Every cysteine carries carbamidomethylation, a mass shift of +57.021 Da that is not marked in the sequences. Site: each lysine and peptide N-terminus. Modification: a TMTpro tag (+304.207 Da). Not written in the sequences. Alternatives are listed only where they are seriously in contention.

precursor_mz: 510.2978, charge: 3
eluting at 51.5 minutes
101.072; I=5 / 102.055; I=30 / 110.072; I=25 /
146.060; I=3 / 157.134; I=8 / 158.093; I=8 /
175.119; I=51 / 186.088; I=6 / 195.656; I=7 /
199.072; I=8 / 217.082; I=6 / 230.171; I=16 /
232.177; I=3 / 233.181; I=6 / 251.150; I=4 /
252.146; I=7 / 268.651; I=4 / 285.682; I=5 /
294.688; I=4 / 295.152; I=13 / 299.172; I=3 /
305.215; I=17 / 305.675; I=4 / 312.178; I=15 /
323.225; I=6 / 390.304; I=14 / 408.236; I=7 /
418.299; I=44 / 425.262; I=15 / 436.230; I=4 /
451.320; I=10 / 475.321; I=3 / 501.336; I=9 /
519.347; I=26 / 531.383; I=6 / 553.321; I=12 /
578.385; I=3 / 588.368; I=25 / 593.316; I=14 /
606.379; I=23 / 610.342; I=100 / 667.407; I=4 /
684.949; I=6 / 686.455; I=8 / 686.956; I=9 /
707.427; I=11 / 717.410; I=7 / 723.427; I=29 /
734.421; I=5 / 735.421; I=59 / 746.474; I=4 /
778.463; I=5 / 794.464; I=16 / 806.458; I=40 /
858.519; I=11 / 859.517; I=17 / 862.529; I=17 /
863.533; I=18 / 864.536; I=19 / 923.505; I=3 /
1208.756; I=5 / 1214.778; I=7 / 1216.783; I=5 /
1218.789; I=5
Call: ITSEAIGQLHR - 99%
PTMs: only the fixed ones; Chemical formula: C60[13C]7H114N18[15N]2O20; Matched intensity: 75%; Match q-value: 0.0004; Protein: Transcription termination factor 2 (TTF2, Q9UNY4); Organism: Homo sapiens; Observed mass: 1527.872 Da
Labelled peaks: 610.342 y5, 735.421 b4, 175.119 y1, 418.299 b1, 806.458 b5, 102.055 Imm-E, 723.427 y6, 519.347 b2, 110.072 Imm-H, 588.368 b3-H2O, 606.379 b3, 305.215 cleaved tag, 794.464 y7, 425.262 y3, 312.178 y2, 593.316 y5-NH3, 390.304 a1, 295.152 y2-NH3, 553.321 y4, 707.427 a4, 501.336 b2-H2O, 199.072 internal SE-H2O, 158.093 y1-NH3, 717.410 b4-H2O, 408.236 y3-NH3, 186.088 internal GQ, 217.082 internal SE, 778.463 a5, 101.072 Imm-Q, 251.150 internal LH, 305.675 y5++, 436.230 internal GQLH, 268.651 y4-NH3++, 578.385 a3, 923.505 y8, 299.172 internal IGQ

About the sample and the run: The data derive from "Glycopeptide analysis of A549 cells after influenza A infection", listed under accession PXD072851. Host proteins cross-linked to influenza A haemagglutinin were knocked down by siRNA in A549 cells, and the effect on the host proteome and on haemagglutinin glycosylation after infection was measured. Full proteome and glycopeptide-enriched samples were TMT-labelled, pooled and pre-fractionated before LC-MS/MS; these runs are full-proteome fractions of one TMT set. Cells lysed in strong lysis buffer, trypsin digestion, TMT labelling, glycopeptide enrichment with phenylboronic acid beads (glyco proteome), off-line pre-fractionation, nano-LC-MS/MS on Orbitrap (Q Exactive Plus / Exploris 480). Conditions of this sample: organism: Homo sapiens; influenza A virus; strain: A549; material: cells; fraction: F13. enzyme=trypsin. The spectra were recorded with HCD fragmentation.